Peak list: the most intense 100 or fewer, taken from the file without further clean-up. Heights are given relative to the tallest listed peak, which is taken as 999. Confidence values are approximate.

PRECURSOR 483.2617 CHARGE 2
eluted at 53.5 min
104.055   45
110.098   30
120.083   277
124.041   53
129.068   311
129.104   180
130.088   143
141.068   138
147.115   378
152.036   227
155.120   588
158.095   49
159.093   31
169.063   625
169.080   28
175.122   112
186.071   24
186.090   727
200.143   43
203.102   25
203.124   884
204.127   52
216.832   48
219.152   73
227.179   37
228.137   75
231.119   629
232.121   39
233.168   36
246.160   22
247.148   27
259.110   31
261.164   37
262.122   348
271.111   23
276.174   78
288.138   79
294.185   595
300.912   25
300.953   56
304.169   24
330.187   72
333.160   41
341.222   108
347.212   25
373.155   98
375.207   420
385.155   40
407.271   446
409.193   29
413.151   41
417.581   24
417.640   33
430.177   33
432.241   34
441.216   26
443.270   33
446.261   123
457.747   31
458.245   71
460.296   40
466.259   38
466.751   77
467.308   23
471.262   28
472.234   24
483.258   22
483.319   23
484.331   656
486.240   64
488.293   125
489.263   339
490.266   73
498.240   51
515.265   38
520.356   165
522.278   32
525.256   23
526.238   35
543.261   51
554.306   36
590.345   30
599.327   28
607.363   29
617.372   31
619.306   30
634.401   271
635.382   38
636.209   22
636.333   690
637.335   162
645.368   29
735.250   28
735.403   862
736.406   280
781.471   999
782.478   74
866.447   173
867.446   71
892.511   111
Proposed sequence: VMVFGWAR (0.99)
Modifications: none
Formula: C46H68N12O9S
Precursor error: +14.0 ppm
Intensity explained: 34%
Backbone bonds with an ion: 7 of 7
Neutral mass: 964.509 Da
Annotation:
175.12 → y_1
246.16 → y_2
432.24 → y_3
489.26 → y_4
636.33 → y_5
735.40 → y_6
866.45 → y_7
231.12 → b_2
330.19 → b_3
158.10 → y_1-NH3
472.23 → y_4-NH3
619.31 → y_5-NH3
203.12 → a_2
483.26 → p 2+
304.17 → internal-VFG
104.06 → M immonium
120.08 → F immonium
159.09 → W immonium
204.13 → a_2 iso1
232.12 → b_2 iso1
490.27 → y_4 iso1
637.34 → y_5 iso1
736.41 → y_6 iso1
867.45 → y_7 iso1
Probably mixed in: GQFNILFK/2 at m/z 483.78, with y_1 147.12, b_2 186.09, y_2 294.19, b_3 333.16, y_3 407.27, y_4 520.36, y_5 634.40, y_6 781.47

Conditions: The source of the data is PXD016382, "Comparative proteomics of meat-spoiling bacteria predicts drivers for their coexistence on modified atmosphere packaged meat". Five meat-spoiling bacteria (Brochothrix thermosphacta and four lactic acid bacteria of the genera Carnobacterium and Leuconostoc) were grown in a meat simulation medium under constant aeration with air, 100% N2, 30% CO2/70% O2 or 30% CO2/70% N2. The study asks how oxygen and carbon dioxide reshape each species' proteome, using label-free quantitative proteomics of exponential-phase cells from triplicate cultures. Recorded for this sample: material: bacterial cells; medium: meat simulation medium; time: exponential growth phase. The proteins had been digested by trypsin. Instrument and fragmentation method: Q Exactive HF-X, HCD.